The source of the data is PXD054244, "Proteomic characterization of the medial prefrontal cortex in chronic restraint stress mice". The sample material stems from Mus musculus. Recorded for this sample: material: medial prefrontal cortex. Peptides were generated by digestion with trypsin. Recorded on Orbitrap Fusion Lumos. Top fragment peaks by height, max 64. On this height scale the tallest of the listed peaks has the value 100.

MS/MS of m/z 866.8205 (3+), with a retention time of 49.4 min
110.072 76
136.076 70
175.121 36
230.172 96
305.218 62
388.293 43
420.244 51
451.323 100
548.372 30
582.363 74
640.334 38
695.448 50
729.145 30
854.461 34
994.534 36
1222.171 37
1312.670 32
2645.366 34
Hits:
#1 (tmtpro)-DGYITK(tmtpro)EEMLDIMK(tmtpro) (confidence 99%)
Chemical formula: C97[13C]21H195N19[15N]6O34S2
Matched intensity: 52%
Bonds covered: 6 of 13
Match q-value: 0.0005
Protein match: Kv channel-interacting protein 4 (Kcnip4, Q6PHZ8)
Observed mass: 2597.440 Da
Residues whose order the peaks leave open: G2-Y3, I4-T5, K6-D11
Explained peaks: y1 (451.323), y2 (582.363), y3 (695.448), b1 (420.244), b3 (640.334), b5 (854.461), Y immonium (136.076), whole tag (305.218)